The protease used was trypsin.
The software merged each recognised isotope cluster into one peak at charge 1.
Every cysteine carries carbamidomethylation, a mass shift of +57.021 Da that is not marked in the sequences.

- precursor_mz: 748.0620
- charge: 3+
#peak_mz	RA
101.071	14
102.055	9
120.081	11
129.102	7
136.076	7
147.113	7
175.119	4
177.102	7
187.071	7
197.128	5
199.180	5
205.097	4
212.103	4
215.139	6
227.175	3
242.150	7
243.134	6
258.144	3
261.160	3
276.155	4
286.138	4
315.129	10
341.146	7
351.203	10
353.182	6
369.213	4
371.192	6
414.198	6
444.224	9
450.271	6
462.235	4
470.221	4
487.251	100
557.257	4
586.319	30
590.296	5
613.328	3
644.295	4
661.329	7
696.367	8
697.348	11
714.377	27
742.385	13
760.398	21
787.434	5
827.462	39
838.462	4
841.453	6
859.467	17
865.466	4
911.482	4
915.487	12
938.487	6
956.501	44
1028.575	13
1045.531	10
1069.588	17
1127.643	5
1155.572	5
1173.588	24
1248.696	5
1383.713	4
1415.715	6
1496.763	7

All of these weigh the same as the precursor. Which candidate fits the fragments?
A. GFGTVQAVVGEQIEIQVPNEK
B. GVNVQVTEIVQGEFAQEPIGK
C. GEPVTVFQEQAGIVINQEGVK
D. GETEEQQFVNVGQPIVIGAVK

A - GFGTVQAVVGEQIEIQVPNEK. Ion matches (b and y): 18 for A, 1 for B, 5 for C and 3 for D.

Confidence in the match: confident, 99%
Annotation: imm Q 101.071; imm E 102.055; imm F 120.081; y1-H2O 129.102; y1 147.113; a2 177.102; internal GE 187.071; internal VP 197.128; b2 205.097; internal PN 212.103; internal IE-CO 215.139; internal QI 242.150; internal IE 243.134; y2-H2O 258.144; y2 276.155; internal VGE 286.138; internal GEQ 315.129; internal PNE 341.146; internal EQI-H2O 353.182; internal EQI 371.192; internal VGEQ 414.198; b5-H2O 444.224; b5 462.235; y4-NH3 470.221; y4 487.251; y5 586.319; b6 590.296; b7 661.329; y6-H2O 696.367; y6-NH3 697.348; y6 714.377; precursor-NH3+++ 742.385; b8 760.398; y7 827.462; b9-H2O 841.453; b9 859.467; y8-H2O 938.487; y8 956.501; b11 1045.531; y9 1069.588; b12-H2O 1155.572; b12 1173.588; y12 1383.713; b14 1415.715